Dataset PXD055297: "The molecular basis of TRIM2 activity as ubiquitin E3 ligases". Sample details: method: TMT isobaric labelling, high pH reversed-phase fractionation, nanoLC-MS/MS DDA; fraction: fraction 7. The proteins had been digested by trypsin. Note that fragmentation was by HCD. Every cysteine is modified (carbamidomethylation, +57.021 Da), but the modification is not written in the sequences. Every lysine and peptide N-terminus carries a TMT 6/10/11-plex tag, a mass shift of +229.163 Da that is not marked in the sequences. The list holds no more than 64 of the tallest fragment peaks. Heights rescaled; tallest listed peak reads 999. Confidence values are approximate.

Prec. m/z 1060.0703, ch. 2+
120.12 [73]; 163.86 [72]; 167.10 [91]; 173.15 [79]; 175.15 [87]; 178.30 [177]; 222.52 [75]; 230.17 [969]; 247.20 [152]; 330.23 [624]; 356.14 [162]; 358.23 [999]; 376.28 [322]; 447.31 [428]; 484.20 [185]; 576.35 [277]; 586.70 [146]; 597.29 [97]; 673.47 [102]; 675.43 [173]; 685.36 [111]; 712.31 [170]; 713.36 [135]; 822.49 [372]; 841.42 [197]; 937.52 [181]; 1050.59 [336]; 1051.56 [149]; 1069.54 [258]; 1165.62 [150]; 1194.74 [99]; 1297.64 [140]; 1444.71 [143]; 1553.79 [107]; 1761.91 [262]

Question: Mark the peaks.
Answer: 376.28 [y1]; 447.31 [y2]; 576.35 [y3]; 675.43 [y4]; 822.49 [y5]; 937.52 [y6]; 1050.59 [y7]; 1165.62 [y8]; 1761.91 [y13]; 358.23 [b1]; 713.36 [b4]; 841.42 [b5]; 1069.54 [b7]; 1297.64 [b9]; 1444.71 [b10]; 330.23 [a1]; 1051.56 [precursor-17^2]; 356.14 [int PEE]; 484.20 [int PEEQ]; 712.31 [int PEEQLD]; 230.17 [intact tag]

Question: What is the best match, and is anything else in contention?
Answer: QPEEQLDLDFVEAK, almost certain